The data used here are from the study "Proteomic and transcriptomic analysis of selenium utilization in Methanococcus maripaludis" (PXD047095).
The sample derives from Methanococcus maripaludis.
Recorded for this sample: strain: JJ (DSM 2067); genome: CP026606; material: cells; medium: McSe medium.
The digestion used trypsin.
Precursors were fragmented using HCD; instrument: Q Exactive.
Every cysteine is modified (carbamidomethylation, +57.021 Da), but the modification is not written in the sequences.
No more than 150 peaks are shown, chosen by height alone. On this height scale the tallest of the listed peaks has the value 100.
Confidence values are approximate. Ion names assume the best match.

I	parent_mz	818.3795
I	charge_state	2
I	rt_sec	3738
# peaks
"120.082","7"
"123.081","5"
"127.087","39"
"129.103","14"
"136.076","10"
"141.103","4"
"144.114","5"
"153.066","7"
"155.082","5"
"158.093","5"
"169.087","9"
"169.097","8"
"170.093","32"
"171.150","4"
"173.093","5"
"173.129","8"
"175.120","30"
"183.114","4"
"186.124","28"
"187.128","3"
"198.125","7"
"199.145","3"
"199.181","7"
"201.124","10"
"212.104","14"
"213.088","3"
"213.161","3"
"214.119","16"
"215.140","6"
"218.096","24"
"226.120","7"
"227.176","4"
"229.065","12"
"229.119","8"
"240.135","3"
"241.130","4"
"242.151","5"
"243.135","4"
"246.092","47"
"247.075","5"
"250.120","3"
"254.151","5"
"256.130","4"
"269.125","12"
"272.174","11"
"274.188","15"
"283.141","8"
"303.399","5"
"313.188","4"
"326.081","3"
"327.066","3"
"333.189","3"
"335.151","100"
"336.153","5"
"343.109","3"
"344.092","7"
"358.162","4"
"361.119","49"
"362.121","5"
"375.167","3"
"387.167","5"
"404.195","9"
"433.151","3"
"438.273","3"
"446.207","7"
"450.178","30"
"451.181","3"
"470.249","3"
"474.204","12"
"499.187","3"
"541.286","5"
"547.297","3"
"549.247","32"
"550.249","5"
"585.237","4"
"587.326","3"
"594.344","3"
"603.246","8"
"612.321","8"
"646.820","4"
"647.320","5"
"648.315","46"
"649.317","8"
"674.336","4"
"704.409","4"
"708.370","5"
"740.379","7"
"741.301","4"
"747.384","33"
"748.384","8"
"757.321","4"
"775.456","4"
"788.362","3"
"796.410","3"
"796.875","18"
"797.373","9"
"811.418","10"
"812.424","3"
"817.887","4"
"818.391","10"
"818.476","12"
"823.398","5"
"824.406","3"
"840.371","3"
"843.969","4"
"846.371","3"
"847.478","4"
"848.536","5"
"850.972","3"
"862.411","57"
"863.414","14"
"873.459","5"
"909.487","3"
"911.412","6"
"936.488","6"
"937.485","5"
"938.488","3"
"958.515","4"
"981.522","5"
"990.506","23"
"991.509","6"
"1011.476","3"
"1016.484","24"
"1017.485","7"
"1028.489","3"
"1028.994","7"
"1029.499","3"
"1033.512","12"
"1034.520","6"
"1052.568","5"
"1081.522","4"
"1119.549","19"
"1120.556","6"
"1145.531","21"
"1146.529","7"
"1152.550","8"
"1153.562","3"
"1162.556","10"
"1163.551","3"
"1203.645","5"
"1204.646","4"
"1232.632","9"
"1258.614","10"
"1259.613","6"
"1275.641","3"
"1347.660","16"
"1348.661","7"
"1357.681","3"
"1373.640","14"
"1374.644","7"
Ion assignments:
158.093: y1-NH3
171.150: int VV-CO
175.120: y1
199.145: int VV
201.124: int DL-CO
215.140: int LE-CO
218.096: a2
229.065: b2-NH3
229.119: int DL
243.135: int LE
246.092: b2
247.075: int MD
335.151: y2
336.153: y2 iso1
343.109: b3-H2O
344.092: b3-NH3
358.162: int DLE
361.119: b3
362.121: b3 iso1
433.151: y3-NH3
446.207: a4
450.178: y3
451.181: y3 iso1
474.204: b4
549.247: y4
550.249: y4 iso1
585.237: b5-H2O
603.246: b5
648.315: y5
649.317: y5 iso1
747.384: y6
748.384: y6 iso1
757.321: b6-NH3
862.411: y7
863.414: y7 iso1
1016.484: y8-NH3
1017.485: y8-NH3 iso1
1033.512: y8
1034.520: y8 iso1
1145.531: y9-NH3
1146.529: y9-NH3 iso1
1162.556: y9
1163.551: y9 iso1
1258.614: y10-NH3
1259.613: y10-NH3 iso1
1275.641: y10
1373.640: y11-NH3
1374.644: y11-NH3 iso1
Call: NMDLEK[Carbamyl]DVVVDCR
Confidence: 0.90
Molecular formula: C65H110N20O25S2
Monoisotopic mass: 1634.7392 Da
Precursor error: +3.2 ppm
Matched intensity: 51%
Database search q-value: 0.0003
From protein: S-adenosylmethionine synthase (mat, P0CW62)
Residues the ladder does not order: N1-M2